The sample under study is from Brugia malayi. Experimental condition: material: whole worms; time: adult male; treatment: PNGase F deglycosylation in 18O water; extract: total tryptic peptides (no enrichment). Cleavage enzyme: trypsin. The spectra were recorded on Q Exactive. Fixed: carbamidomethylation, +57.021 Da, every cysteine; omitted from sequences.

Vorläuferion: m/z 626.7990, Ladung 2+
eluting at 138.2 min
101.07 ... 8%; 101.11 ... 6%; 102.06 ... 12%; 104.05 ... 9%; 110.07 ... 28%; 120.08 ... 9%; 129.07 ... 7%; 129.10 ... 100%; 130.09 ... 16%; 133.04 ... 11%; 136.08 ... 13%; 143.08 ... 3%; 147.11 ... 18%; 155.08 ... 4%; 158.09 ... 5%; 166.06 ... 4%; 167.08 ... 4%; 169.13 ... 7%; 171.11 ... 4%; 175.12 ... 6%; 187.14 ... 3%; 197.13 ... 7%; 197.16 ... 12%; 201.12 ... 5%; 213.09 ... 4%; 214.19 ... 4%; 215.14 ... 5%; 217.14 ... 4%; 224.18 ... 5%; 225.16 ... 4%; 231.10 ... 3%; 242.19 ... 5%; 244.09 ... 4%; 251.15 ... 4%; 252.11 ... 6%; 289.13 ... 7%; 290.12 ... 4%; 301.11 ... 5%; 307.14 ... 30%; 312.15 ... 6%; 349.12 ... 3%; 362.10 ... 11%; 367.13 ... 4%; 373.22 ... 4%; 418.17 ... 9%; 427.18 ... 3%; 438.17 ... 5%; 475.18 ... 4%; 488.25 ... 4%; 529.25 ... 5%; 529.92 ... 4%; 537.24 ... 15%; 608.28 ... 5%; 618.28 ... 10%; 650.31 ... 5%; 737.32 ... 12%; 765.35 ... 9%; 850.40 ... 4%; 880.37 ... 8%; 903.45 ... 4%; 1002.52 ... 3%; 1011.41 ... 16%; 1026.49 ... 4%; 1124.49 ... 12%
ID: KLMDDLTECK - near certain, 99%
Elemental formula: C51H89N13O19S2
Calculated monoisotopic mass: 1251.5839 Da
Precursor mass error: -0.4 ppm
Share of listed intensity explained: 60%
Bonds covered: 8 of 9
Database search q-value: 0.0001
Order not fixed by the main ion series: T7-E8
Assignments: 147.11 [y1] | 307.14 [y2] | 537.24 [y4] | 650.31 [y5] | 765.35 [y6] | 880.37 [y7] | 1011.41 [y8] | 1124.49 [y9] | 242.19 [b2] | 373.22 [b3] | 488.25 [b4] | 129.10 [y1-H2O] | 130.09 [y1-NH3] | 289.13 [y2-H2O] | 290.12 [y2-NH3] | 418.17 [y3-H2O] | 224.18 [b2-H2O] | 225.16 [b2-NH3] | 101.11 [a1] | 214.19 [a2] | 618.28 [p-NH3++] | 362.10 [internal-MDD] | 475.18 [internal-LMDD] | 102.06 [imm(E)] | 104.05 [imm(M)] | 133.04 [imm(C(cam))]